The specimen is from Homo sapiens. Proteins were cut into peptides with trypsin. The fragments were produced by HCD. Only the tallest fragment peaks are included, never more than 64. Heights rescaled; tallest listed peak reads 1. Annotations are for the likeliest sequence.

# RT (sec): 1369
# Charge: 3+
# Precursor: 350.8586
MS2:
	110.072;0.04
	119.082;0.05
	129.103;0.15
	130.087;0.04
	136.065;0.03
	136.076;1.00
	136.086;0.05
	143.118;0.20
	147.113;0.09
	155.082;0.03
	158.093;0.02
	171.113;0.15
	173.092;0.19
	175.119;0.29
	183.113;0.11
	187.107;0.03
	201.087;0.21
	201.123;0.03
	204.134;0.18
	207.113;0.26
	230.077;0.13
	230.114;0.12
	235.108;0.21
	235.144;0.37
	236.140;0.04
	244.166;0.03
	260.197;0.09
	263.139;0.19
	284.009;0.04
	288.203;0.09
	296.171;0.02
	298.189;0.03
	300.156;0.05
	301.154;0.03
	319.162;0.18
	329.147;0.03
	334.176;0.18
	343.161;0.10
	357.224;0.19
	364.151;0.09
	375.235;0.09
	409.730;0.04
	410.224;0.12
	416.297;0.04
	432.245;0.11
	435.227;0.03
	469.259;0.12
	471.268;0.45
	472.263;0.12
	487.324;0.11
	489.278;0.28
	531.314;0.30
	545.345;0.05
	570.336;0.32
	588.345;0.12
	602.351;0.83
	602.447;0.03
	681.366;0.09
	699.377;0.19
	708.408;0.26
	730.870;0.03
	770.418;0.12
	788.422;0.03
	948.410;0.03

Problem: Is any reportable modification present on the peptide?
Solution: No, none to report.

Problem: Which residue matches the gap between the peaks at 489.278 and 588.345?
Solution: Spacing 99.067 -> valine (V), residue mass 99.068.

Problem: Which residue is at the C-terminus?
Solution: Arginine [R].

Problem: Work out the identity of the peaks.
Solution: 136.076 is imm. Y, 158.093 is y1-NH3, 173.092 is int. AE-CO, 175.119 is y1, 183.113 is int. SL-H2O, 201.087 is int. AE, 201.123 is int. SL, 207.113 is int. YA-CO, 235.108 is int. YA, 235.144 is a2, 236.140 is y4-H2O++, 263.139 is b2, 288.203 is y2, 300.156 is int. AEV, 334.176 is b3, 343.161 is int. EVN, 357.224 is y3-H2O, 364.151 is int. YAE, 375.235 is y3, 471.268 is y4-H2O, 489.278 is y4, 570.336 is y5-H2O, 588.345 is y5, 699.377 is y6-H2O, 770.418 is y7-H2O, 788.422 is y7

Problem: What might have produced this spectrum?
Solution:
  VYAEVNSLR - 99%